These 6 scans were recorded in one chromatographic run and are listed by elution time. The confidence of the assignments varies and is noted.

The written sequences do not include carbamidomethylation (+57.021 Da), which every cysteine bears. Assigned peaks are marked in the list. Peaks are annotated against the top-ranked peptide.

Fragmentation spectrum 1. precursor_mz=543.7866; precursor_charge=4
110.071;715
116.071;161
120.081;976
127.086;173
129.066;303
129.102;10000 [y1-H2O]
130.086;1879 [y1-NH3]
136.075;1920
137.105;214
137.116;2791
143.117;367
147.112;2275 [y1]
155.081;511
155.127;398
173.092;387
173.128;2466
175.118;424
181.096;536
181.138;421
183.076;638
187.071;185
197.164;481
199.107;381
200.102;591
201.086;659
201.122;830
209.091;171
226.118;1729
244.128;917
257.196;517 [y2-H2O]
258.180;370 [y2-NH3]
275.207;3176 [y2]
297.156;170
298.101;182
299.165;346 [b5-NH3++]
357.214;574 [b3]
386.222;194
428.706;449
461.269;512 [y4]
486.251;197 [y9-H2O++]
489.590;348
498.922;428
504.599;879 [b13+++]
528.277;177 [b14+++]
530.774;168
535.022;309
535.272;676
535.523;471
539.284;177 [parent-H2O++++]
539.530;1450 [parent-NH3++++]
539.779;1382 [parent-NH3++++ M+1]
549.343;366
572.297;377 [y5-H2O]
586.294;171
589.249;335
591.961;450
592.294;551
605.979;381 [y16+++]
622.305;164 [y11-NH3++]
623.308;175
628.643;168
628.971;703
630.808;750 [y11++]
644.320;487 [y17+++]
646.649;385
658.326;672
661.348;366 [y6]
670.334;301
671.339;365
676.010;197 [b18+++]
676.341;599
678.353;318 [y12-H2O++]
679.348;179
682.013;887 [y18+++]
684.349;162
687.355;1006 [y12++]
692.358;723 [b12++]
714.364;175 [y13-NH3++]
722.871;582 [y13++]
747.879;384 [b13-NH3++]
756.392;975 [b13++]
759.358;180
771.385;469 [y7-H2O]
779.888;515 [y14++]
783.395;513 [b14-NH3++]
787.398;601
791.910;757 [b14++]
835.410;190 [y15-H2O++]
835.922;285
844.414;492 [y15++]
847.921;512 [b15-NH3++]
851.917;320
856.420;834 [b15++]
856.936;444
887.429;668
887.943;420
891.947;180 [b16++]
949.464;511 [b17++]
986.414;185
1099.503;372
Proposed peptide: KLDKENALDRAEQAEADKK
Posterior probability: 0.50
Other contenders: KLDKENAIDRAEQAEADKK, probability 0.50

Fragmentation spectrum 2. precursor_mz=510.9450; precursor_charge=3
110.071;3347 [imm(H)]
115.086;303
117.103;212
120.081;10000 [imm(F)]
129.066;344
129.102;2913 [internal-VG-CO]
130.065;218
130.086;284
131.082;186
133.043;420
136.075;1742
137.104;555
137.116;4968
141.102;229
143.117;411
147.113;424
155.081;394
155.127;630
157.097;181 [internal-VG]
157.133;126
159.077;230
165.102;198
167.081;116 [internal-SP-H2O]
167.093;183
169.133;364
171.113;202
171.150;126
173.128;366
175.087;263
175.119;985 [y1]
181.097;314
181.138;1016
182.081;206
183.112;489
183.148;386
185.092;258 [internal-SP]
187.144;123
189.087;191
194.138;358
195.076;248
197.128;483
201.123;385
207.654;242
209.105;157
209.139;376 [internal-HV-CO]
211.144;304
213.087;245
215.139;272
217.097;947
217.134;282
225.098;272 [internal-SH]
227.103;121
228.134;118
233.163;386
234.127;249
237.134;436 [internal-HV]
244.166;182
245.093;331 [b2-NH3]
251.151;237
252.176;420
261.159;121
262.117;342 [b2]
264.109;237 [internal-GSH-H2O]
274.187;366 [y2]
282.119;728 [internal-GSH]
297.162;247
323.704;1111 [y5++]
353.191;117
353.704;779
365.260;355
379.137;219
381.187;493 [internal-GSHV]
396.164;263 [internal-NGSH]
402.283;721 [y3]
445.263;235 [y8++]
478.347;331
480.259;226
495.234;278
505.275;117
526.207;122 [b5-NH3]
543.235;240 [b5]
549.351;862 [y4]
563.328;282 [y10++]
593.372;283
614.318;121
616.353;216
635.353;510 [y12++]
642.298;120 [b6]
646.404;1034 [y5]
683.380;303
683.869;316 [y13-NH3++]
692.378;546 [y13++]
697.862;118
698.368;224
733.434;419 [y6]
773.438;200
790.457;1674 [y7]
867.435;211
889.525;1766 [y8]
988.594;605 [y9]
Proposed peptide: FNGSHVVGSPFKVR
Posterior probability: 0.99
Modified residues: none
Precursor error: +1.9 ppm
Stretches of unproven order: G3-S4

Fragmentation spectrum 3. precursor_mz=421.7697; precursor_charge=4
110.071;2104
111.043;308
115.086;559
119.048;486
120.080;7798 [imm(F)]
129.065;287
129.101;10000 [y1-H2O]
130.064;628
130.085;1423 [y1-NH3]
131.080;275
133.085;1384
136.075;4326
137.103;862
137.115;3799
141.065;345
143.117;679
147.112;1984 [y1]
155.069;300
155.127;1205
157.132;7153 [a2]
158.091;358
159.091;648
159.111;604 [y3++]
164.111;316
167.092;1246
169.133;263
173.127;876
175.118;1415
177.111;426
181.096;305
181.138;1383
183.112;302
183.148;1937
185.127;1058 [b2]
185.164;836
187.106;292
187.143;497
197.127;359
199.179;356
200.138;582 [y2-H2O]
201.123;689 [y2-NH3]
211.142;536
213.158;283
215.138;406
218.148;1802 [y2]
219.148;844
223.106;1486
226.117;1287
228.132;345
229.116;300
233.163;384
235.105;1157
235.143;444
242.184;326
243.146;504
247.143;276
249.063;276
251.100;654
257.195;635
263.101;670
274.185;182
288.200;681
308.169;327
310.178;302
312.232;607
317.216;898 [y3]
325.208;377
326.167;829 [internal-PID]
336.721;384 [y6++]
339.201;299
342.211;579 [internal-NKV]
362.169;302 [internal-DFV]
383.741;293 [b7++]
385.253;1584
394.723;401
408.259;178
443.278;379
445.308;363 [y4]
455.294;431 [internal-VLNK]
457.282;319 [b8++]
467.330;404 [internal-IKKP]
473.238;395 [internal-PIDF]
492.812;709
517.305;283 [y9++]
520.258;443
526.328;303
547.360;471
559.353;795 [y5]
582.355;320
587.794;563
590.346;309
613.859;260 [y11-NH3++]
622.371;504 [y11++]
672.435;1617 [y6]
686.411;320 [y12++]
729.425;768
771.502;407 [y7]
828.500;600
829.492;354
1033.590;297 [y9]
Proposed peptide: AIKKPIDFVLNKVAK
Posterior probability: 0.99
Modified residues: none
Precursor error: +3.0 ppm
Stretches of unproven order: A1-I2, P5-I6

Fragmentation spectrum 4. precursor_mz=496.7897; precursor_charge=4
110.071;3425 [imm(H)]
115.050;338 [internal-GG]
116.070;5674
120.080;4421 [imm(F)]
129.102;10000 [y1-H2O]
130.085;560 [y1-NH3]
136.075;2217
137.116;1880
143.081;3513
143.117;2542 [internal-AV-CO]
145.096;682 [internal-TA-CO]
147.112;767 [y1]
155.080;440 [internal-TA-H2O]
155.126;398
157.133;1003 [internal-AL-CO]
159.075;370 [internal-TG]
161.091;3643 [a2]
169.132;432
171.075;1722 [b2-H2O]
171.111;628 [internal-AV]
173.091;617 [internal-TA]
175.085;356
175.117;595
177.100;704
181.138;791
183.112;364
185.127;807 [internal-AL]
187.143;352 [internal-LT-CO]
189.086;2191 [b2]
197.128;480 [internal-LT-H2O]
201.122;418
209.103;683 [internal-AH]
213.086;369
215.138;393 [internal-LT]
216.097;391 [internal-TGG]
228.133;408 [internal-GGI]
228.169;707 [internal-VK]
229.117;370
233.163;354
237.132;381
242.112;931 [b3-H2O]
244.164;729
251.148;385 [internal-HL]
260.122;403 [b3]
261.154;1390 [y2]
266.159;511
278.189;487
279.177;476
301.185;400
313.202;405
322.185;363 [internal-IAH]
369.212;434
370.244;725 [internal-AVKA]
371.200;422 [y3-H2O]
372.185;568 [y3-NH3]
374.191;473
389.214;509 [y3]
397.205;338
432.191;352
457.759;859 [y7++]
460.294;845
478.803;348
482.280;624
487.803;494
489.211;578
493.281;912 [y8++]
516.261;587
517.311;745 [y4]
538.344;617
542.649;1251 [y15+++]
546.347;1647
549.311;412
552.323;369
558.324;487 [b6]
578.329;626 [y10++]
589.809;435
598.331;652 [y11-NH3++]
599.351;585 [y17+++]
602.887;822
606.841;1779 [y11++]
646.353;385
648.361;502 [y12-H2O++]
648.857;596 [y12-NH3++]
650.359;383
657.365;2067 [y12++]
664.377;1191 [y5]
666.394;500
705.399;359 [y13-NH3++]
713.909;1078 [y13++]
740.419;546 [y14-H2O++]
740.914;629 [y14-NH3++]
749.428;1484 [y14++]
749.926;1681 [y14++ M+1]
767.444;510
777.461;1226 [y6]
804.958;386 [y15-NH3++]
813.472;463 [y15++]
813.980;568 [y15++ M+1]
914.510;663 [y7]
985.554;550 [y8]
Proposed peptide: STAVKALTGGIAHLFKQNK
Posterior probability: 0.99
Modified residues: none
Precursor error: +1.6 ppm
Stretches of unproven order: S1-T2, G10-I11

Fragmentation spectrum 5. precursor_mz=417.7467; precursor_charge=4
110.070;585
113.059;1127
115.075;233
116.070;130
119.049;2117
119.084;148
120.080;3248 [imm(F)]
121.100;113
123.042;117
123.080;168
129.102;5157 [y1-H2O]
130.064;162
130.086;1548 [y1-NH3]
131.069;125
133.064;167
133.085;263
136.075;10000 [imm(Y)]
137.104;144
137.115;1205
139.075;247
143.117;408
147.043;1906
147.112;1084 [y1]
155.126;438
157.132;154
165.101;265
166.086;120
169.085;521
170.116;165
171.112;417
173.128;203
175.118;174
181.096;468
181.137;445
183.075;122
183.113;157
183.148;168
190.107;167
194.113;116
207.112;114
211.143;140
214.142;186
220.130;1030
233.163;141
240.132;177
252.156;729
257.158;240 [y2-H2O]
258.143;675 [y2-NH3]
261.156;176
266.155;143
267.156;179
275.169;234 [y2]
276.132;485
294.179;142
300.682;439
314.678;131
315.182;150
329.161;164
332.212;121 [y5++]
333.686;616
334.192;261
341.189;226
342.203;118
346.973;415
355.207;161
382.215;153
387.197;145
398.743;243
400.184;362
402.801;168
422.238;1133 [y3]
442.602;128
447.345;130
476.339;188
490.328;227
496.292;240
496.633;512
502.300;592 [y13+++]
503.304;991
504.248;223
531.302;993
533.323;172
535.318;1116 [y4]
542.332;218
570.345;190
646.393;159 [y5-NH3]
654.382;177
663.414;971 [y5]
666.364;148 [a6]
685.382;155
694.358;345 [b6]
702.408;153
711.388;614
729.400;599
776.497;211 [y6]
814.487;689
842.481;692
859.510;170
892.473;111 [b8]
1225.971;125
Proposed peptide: YGIRGFPTIKIFQK
Posterior probability: 0.99
Modified residues: none
Precursor error: +1.1 ppm
Stretches of unproven order: G2-F6, P7-T8

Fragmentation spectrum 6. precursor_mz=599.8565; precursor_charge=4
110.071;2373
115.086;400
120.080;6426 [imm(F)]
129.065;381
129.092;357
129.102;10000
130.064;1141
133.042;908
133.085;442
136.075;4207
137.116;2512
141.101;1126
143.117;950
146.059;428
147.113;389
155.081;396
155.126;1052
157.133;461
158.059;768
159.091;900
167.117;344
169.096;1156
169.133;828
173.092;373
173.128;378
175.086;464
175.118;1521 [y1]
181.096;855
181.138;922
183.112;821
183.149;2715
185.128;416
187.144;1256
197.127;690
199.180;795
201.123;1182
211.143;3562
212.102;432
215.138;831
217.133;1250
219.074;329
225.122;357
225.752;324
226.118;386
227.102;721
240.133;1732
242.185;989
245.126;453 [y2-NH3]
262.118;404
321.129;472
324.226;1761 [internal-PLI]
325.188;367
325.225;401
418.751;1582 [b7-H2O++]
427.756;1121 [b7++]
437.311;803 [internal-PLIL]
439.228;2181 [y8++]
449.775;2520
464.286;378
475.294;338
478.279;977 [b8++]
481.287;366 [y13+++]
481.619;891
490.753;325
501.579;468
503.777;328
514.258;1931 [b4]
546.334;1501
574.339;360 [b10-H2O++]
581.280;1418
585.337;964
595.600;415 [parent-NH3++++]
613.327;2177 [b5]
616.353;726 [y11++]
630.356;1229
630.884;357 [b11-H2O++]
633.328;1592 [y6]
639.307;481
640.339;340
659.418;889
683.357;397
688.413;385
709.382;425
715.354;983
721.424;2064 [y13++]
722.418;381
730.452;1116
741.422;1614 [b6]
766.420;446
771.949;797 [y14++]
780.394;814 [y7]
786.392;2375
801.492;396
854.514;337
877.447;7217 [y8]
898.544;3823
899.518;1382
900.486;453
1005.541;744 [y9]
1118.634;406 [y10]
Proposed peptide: REVEVKLTPLILKPFGNSISR
Posterior probability: 0.99
Modified residues: none
Precursor error: +0.7 ppm
Stretches of unproven order: R1-E4, P9-L10, G16-S20

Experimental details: The specimen is from Homo sapiens. Primary human proximal tubular epithelial cells treated with hormones; lysates mixed with heavy SILAC spike-in standard, digested, fractionated (about 9 fractions per sample), analysed by LC-MS/MS on a Q Exactive. Peptides were fragmented with HCD.